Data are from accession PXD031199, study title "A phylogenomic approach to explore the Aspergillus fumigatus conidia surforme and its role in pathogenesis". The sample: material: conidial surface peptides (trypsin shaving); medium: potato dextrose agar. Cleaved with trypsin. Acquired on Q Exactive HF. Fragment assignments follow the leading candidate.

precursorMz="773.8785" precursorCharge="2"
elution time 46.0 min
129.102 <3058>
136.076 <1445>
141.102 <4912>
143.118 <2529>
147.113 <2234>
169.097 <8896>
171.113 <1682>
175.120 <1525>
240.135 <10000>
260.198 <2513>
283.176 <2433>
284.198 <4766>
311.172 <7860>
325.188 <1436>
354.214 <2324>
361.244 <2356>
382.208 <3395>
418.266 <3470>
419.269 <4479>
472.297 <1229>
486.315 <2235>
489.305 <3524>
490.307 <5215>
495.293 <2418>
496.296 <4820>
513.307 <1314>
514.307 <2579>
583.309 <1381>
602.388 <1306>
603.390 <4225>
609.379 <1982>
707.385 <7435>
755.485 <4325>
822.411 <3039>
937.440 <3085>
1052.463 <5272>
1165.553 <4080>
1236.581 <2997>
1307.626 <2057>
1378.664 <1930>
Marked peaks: 175.120 = y1, 707.385 = y7, 822.411 = y8, 937.440 = y9, 1052.463 = y10, 1165.553 = y11, 1236.581 = y12, 1307.626 = y13, 1378.664 = y14, 169.097 = b2, 240.135 = b3, 311.172 = b4, 382.208 = b5, 495.293 = b6, 141.102 = a2, 283.176 = a4, 354.214 = a5
Proposed sequence: APAAAIDDDGFATVGR (99%)
Chemical formula: C66H103N19O24
Matched intensity: 53%
Bonds covered: 9 of 15
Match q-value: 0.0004
Neutral mass: 1545.742 Da